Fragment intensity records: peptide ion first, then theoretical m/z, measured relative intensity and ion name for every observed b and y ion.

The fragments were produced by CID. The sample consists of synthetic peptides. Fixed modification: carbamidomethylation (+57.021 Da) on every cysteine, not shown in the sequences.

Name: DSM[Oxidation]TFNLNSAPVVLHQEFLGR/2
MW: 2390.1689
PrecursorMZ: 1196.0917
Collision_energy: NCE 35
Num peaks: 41
345.224 1 y3
350.102 1 b3
451.149 1 b4
492.293 8 y4
598.218 2 b5
599.341 1 y10^2
621.336 8 y5
683.385 1 y12^2
712.261 3 b6
749.394 16 y6
783.923 1 y14^2
825.345 7 b7
840.465 2 y15^2
886.453 45 y7
897.487 9 y16^2
939.388 2 b8
950.449 1 b17^2
971.021 8 y17^2
999.537 48 y8
1021.545 9 y18^2
1026.420 4 b9
1080.525 11 b19^2
1095.062 3 y19^2
1097.457 11 b10
1098.605 33 y9
1109.036 2 b20^2
1138.578 65 y20^2
1197.674 1 y10
1293.578 2 b12
1294.727 100 y11
1365.764 23 y12
1392.646 3 b13
1452.796 20 y13
1505.730 3 b14
1566.839 22 y14
1642.789 5 b15
1679.923 8 y15
1770.848 4 b16
1793.966 5 y16
1899.891 3 b17
1941.034 1 y17

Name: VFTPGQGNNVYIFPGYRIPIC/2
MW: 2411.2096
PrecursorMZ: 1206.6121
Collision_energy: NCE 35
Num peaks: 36
348.192 1 b3
389.185 4 y3
445.245 1 b4
502.266 2 b5
502.269 2 y4
618.334 1 y10^2
630.325 3 b6
658.370 6 y5
687.346 3 b7
749.400 1 y12^2
801.389 2 b8
806.421 1 y13^2
821.434 3 y6
863.443 1 y14^2
878.455 6 y7
915.432 4 b9
975.508 100 y8
984.493 3 y17^2
1012.523 5 b18^2
1014.500 9 b10
1061.049 3 b19^2
1122.576 87 y9
1177.564 10 b11
1235.661 18 y10
1290.648 51 b12
1398.724 24 y11
1437.716 33 b13
1497.792 5 y12
1534.769 1 b14
1591.790 1 b15
1611.835 4 y13
1725.878 2 y14
1754.854 2 b16
1782.900 4 y15
1910.955 2 b17
1910.958 2 y16

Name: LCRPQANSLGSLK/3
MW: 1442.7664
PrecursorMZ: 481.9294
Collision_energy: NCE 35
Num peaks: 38
147.113 1 y1
174.118 1 y3^2
215.615 1 b3^2
259.171 1 y5^2
260.197 1 y2
264.142 1 b4^2
274.122 8 b2
328.171 10 b5^2
347.229 2 y3
359.708 2 y7^2
363.689 13 b6^2
395.227 4 y8^2
404.250 20 y4
420.711 13 b7^2
430.223 8 b3
459.256 3 y9^2
464.227 35 b8^2
507.783 11 y10^2
517.334 14 y5
520.769 4 b9^2
527.276 1 b4
549.280 2 b10^2
585.833 41 y11^2
592.796 3 b11^2
604.366 18 y6
649.338 3 b12^2
655.334 4 b5
665.848 100 y12^2
718.409 12 y7
726.372 5 b6
789.446 7 y8
840.414 1 b7
917.505 1 y9
927.447 1 b8
1014.558 1 y10
1040.531 1 b9
1097.552 1 b10
1184.584 1 b11

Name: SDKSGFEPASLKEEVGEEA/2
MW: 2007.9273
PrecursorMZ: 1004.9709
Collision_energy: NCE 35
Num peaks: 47
331.161 1 b3
348.140 1 y3
405.162 1 y4
418.193 3 b4
460.211 1 b9^2
475.215 2 b5
502.251 1 y9^2
504.230 5 y5
560.269 1 b11^2
581.285 1 y11^2
622.283 11 b6
624.317 1 b12^2
633.273 2 y6
688.838 1 b13^2
694.333 1 y13^2
751.326 48 b7
753.360 3 b14^2
762.315 4 y7
796.378 2 y15^2
802.894 15 b15^2
831.404 4 b16^2
839.894 2 y16^2
848.378 3 b8
890.410 23 y8
895.926 41 b17^2
903.941 57 y17^2
919.416 14 b9
960.447 57 b18^2
961.455 21 y18^2
1003.494 1 y9
1006.448 1 b10
1090.526 14 y10
1119.532 19 b11
1161.563 3 y11
1247.627 12 b12
1258.616 100 y12
1376.669 7 b13
1387.659 13 y13
1505.712 15 b14
1534.727 4 y14
1591.749 10 y15
1604.780 10 b15
1661.802 3 b16
1678.781 10 y16
1790.844 2 b17
1806.876 1 y17
1921.903 1 y18

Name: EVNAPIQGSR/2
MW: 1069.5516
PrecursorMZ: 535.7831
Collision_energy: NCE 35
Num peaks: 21
175.119 5 y1
229.118 2 b2
262.151 1 y2
319.172 15 y3
329.188 6 y6^2
343.161 4 b3
364.706 2 y7^2
414.198 13 b4
421.728 11 y8^2
447.231 12 y4
471.262 3 y9^2
511.251 3 b5
560.315 3 y5
624.335 1 b6
657.368 100 y6
728.405 8 y7
752.394 2 b7
809.415 1 b8
842.448 11 y8
896.447 3 b9
941.516 1 y9

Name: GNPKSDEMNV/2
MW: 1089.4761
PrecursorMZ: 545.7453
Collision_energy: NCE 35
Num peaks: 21
172.072 7 b2
232.129 14 y2
269.124 1 b3
300.143 3 b6^2
363.170 7 y3
397.219 4 b4
430.184 17 b8^2
460.213 100 y8^2
484.251 4 b5
487.206 94 b9^2
492.212 8 y4
517.235 8 y9^2
599.278 8 b6
607.239 1 y5
694.271 5 y6
728.321 16 b7
822.366 1 y7
859.361 38 b8
919.419 38 y8
973.404 12 b9
1033.462 1 y9

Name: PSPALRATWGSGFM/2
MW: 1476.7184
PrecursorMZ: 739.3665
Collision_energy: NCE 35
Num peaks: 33
282.145 2 b3
297.127 7 y2
347.206 1 b7^2
353.182 4 b4
354.148 3 y3
397.730 1 b8^2
441.180 4 y4
466.266 5 b5
490.769 5 b9^2
498.202 15 y5
519.280 2 b10^2
562.796 12 b11^2
563.279 12 y10^2
591.307 15 b12^2
622.367 24 b6
647.324 100 y12^2
664.841 64 b13^2
684.281 33 y6
690.840 8 y13^2
693.404 17 b7
785.329 7 y7
794.452 26 b8
856.366 8 y8
980.531 45 b9
1012.467 17 y9
1037.553 15 b10
1124.585 7 b11
1125.551 14 y10
1181.606 8 b12
1196.588 4 y11
1293.641 34 y12
1328.675 2 b13
1380.673 4 y13